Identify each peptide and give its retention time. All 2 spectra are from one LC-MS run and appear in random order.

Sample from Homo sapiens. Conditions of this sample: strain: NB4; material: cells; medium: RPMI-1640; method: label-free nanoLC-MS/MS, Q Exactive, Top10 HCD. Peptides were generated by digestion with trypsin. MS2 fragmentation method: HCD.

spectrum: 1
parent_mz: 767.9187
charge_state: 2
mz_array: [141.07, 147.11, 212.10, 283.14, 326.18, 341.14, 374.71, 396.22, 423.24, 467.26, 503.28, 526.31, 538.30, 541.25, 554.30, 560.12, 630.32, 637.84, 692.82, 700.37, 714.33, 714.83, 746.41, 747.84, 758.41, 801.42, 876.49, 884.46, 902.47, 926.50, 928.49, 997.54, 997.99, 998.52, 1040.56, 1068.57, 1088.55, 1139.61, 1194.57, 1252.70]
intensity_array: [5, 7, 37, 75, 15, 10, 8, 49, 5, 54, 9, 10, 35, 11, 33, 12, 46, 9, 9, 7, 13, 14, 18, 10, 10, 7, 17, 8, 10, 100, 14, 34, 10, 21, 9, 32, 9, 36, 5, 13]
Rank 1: [Carbamyl]-PAALAAAPAKPGGAGGSK
Assignment confidence: 99%
Other candidates: none close
Explained peaks: 926.50 y11+ | 283.14 b3+ | 467.26 b5+ | 396.22 b4+ | 630.32 y8+ | 212.10 b2+ | 1139.61 y14+ | 538.30 b6+ | 997.54 y12+ | 1068.57 y13+ | 1252.70 y15+ | 758.41 y9+ | 147.11 y1+ | 141.07 b1+
tR = 52.8 min

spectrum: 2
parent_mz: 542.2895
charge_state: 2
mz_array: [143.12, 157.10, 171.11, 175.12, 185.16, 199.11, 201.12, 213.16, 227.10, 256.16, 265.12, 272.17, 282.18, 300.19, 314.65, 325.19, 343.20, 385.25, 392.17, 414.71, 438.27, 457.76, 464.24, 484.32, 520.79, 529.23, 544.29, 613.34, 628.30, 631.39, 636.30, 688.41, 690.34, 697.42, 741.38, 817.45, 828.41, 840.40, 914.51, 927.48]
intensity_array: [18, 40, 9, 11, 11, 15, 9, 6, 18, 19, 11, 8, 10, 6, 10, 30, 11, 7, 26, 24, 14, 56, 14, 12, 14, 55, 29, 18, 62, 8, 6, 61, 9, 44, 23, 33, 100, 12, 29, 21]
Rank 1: [Carbamyl]-LVSIVHGC[Carbamidomethyl]R
Assignment confidence: 99%
Other candidates: none close
Explained peaks: 828.41 y7+ | 628.30 y5+ | 529.23 y4+ | 157.10 b1+ | 325.19 b3-H2O+ | 392.17 y3+ | 414.71 y7++ | 741.38 y6+ | 927.48 y8+ | 256.16 b2+ | 438.27 b4-H2O+ | 464.24 y8++ | 343.20 b3+ | 265.12 y4++ | 175.12 y1+ | 185.16 int IV-CO | 314.65 y5++ | 282.18 int VSI-H2O | 201.12 int SI | 300.19 int VSI | 213.16 int IV
tR = 70.9 min